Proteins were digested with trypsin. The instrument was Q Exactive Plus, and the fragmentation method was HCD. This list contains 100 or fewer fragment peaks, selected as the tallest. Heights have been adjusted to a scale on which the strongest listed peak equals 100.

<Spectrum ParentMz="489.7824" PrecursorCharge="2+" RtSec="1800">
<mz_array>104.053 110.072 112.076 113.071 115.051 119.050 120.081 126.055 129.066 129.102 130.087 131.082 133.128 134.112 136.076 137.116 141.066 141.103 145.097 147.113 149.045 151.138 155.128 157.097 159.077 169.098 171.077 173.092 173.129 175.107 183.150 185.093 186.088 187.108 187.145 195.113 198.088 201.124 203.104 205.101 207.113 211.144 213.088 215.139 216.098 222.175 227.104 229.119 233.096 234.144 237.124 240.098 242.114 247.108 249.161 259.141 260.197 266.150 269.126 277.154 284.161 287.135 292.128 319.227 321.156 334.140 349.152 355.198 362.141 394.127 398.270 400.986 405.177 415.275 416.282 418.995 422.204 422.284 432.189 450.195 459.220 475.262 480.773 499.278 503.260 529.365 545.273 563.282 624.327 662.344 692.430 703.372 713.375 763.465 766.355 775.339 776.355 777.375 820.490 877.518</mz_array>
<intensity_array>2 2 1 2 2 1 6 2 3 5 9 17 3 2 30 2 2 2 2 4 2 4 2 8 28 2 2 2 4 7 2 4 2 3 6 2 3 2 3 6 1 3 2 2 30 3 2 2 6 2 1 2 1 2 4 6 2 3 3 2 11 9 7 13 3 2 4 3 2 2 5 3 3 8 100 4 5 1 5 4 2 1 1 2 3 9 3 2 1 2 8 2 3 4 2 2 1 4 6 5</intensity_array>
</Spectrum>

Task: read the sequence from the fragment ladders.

Neutral precursor mass: 977.550 Da, from m/z 489.7824 at charge 2+.

y ions in order from the C-terminus, measured from water plus a proton (19.018):
y1 151.138: +132.120 = K(+4.03)
y2 222.175: +71.037 = A
y3 319.227: +97.052 = P
y4 416.282: +97.055 = P
y5 529.365: +113.083 = L/I
y6 692.430: +163.065 = Y
y7 763.465: +71.035 = A
y8 820.490: +57.025 = G
y9 877.518: +57.028 = G
Between the last y ion and the whole peptide (MH+): 101.04 = T

b ladder, read from the N-terminal end, beginning with a proton (1.007):
b2 159.077: +158.070 = tentatively A + S, or G + T, order unknown
b3 216.098: +57.021 = G
b4 287.135: +71.037 = A
b5 450.195: +163.060 = Y
b6 563.282: +113.087 = L/I

The spectrum is assigned to TGGAYIPPAK(+4), calculated mass 977.548 Da. The mass differences alone cannot distinguish L from I.

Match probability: 99%
Peak identities:
115.05	internal-GG
129.07	internal-GA
131.08	a(2)
133.13	y(1)-H2O
134.11	y(1)-NH3
136.08	Imm-Y
141.07	b(2)-H2O
141.10	internal-PA-CO
151.14	y(1)
159.08	b(2)
169.10	internal-PA
183.15	internal-IP-CO
186.09	internal-GGA
195.11	internal-PP
198.09	b(3)-H2O
211.14	internal-IP
216.10	b(3)
222.18	y(2)
249.16	internal-YI-CO
259.14	a(4)
266.15	internal-PPA
269.13	b(4)-H2O
277.15	internal-YI
287.14	b(4)
292.13	internal-GAY
319.23	y(3)
349.15	internal-GGAY
398.27	y(4)-H2O
416.28	y(4)
422.20	a(5)
432.19	b(5)-H2O
450.20	b(5)
480.77	p-H2O²⁺
529.37	y(5)
545.27	b(6)-H2O
563.28	b(6)
692.43	y(6)
763.47	y(7)
820.49	y(8)
877.52	y(9)